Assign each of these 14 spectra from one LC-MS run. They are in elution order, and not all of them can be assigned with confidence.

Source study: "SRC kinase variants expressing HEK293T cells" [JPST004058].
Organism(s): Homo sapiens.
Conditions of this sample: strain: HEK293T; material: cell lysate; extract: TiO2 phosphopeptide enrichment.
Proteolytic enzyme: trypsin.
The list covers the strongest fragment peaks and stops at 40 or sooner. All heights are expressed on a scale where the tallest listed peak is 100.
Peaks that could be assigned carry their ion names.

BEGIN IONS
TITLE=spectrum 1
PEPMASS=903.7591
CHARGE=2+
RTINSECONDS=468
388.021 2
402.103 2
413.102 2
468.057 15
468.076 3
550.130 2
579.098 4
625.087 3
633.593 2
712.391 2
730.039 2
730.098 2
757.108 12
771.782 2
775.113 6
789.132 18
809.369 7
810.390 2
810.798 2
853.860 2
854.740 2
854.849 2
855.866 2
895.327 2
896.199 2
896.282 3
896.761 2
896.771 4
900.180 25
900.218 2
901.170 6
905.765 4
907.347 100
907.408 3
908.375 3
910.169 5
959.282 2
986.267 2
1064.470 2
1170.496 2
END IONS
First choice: unknown

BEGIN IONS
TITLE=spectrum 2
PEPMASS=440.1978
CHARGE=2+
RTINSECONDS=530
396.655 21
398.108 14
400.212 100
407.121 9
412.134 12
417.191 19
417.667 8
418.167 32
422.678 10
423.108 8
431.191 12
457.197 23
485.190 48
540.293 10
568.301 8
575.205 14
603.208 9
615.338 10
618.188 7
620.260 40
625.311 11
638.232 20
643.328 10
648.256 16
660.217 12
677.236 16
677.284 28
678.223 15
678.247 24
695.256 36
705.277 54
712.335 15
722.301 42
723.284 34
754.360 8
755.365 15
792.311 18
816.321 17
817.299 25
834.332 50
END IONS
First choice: unidentified

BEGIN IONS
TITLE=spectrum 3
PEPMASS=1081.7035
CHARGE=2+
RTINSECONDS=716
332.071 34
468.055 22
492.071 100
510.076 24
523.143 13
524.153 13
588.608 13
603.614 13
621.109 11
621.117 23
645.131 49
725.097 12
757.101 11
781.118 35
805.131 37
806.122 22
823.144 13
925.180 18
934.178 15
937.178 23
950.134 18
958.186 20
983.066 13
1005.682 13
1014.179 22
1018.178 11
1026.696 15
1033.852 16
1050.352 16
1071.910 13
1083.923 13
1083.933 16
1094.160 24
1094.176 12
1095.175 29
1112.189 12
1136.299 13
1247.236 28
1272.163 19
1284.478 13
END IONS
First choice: not identified

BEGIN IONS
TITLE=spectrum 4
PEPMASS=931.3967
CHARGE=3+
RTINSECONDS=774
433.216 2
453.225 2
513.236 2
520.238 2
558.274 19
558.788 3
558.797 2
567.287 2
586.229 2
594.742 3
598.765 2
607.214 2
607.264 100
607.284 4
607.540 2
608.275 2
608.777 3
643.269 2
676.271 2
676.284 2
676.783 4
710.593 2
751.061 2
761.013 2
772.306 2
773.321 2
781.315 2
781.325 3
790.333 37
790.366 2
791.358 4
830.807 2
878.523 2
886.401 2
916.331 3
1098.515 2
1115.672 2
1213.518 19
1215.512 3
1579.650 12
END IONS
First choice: unidentified

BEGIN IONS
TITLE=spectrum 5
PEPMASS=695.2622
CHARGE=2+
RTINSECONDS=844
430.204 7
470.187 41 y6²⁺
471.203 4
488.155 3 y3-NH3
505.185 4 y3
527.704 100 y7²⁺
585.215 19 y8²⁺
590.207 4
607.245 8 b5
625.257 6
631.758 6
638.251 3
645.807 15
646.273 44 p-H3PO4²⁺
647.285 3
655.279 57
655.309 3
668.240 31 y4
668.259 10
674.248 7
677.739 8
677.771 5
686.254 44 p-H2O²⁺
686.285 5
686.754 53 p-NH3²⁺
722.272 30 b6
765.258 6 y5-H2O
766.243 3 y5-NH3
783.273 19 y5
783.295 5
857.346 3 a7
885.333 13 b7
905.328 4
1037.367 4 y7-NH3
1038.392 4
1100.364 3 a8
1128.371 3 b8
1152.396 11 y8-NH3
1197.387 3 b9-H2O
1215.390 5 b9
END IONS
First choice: GYDDRDYY(ph)SR 99%

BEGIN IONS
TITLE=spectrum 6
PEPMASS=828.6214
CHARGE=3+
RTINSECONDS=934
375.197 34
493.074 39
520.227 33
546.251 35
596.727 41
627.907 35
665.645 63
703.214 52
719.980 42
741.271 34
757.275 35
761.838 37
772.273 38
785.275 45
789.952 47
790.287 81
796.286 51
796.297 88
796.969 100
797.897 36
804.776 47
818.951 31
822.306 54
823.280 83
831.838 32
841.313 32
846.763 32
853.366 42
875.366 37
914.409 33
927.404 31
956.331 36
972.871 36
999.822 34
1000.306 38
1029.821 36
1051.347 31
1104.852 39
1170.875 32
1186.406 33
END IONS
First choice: unassigned

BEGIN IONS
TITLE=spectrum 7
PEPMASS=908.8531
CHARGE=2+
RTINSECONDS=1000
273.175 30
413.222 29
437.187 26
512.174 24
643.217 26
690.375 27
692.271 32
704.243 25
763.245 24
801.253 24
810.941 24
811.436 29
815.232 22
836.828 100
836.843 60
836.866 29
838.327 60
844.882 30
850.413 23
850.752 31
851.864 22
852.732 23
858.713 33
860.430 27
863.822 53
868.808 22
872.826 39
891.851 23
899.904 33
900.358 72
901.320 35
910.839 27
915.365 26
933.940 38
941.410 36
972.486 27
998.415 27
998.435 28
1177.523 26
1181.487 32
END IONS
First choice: unidentified

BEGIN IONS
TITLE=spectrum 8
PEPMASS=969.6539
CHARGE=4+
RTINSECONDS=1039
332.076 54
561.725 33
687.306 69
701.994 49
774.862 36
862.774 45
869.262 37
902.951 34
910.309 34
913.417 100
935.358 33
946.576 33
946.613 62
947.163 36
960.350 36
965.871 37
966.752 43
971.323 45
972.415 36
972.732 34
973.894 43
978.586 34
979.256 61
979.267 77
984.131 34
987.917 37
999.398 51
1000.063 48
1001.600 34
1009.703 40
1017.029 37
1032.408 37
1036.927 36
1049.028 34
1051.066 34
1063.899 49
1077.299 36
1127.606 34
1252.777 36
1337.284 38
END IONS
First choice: none found

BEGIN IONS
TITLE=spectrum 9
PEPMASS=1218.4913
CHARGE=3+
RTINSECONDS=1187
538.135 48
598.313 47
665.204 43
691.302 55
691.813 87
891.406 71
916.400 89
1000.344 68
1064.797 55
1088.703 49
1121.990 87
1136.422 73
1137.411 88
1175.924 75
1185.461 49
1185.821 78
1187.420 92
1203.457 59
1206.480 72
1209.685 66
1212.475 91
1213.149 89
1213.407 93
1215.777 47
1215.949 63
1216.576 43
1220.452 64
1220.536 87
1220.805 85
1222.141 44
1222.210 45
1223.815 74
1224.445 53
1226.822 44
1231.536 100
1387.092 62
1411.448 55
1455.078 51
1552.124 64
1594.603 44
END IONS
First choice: no peptide assigned

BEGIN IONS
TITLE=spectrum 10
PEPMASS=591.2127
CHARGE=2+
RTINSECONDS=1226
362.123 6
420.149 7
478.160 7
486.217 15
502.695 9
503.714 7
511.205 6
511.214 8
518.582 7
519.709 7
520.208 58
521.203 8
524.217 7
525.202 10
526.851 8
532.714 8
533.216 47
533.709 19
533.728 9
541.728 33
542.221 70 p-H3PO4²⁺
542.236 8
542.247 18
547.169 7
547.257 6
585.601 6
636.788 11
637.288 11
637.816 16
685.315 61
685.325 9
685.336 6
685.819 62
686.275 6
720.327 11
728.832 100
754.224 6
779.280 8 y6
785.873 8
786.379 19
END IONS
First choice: SEDAS(ph)C(cam)FSAK 35% or SEDASC(cam)FS(ph)AK 15%
Too few site-determining ions to place the modification firmly.

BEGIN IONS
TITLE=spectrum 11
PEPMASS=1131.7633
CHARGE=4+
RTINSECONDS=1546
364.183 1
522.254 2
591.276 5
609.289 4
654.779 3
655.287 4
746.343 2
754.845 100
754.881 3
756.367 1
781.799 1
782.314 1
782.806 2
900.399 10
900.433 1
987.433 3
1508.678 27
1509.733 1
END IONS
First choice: unassigned

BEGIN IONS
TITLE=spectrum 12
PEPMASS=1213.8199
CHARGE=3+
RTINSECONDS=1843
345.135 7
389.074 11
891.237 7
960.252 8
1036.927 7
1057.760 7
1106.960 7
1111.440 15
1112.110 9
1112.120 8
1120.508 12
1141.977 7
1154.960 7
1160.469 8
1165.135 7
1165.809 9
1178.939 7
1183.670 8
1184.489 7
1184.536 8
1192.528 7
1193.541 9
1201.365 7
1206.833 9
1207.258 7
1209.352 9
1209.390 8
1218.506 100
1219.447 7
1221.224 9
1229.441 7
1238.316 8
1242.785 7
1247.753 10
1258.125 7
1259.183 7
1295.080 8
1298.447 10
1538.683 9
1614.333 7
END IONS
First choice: not identified

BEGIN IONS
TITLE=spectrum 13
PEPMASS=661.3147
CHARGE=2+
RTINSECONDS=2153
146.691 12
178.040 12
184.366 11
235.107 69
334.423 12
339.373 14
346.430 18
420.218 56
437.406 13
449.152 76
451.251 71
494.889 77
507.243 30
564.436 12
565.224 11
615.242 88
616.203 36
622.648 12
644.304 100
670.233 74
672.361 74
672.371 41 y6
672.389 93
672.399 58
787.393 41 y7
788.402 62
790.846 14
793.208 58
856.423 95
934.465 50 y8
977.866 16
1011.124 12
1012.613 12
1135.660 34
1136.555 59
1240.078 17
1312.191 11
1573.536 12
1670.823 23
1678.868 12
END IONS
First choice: WSNFDPTGLER 85%

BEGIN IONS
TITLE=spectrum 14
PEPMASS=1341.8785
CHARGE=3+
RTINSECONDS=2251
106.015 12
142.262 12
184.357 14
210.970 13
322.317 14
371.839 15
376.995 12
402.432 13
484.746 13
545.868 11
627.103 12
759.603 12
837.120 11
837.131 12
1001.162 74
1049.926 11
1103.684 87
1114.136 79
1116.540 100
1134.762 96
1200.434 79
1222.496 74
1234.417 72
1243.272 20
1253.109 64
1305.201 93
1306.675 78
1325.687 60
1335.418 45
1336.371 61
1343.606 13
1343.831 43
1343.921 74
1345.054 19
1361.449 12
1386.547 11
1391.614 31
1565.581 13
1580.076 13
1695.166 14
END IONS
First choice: unassigned